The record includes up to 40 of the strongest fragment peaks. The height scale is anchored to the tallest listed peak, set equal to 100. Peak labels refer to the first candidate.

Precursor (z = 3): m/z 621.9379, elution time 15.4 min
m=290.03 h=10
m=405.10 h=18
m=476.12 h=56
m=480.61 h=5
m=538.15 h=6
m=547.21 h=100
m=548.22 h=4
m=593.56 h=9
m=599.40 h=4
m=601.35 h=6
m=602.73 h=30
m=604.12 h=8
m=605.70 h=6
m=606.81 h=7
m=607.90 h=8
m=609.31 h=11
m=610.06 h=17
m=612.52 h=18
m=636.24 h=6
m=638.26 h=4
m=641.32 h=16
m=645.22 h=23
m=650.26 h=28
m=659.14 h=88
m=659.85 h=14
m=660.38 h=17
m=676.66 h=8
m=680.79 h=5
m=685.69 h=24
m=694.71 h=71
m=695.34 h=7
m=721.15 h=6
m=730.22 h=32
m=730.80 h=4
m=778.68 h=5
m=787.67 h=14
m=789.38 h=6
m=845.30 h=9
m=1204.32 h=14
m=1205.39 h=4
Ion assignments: 290.03 is y2 +DR; 405.10 is y3 +D; 476.12 is y4 +A; 547.21 is y5 +A; 789.38 is y7 +EI; 480.61 is b9++; 1204.32 is b11 +DE; 602.73 is b11++; 659.14 is b12++ +I; 694.71 is b13++ +A; 730.22 is b14++ +A; 787.67 is b15++ +D; 650.26 is b12-H2O++; 685.69 is b13-H2O++; 721.15 is b14-H2O++; 778.68 is b15-H2O++; 845.30 is b8 or b16++; 548.22 is y5 isotope; 1205.39 is b11 isotope
Candidate peptides:
1) YAHGDVTTDDEIAADDR, probability 0.99
Monoisotopic mass: 1862.7919 Da
Precursor error: +0.0 ppm
Share of listed intensity explained: 72%
Bonds covered: 7 of 16
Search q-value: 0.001
Protein's organism: Halobacterium salinarum
Precursor neutral mass: 1862.792 Da
Order not fixed by the main ion series: Y1-D9, D16-R17

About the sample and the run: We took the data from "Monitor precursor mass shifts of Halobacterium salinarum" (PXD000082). The study covers Halobacterium salinarum and Homo sapiens. Sample conditions: strain: NRC-1; material: gas vesicle-depleted cell lysate; medium: complex Halobacterium medium with trace metals (CM+). Digestion: trypsin. Instrument used: LTQ Orbitrap. Fragmentation used: CID. Fragment m/z values are accurate only to about 0.5.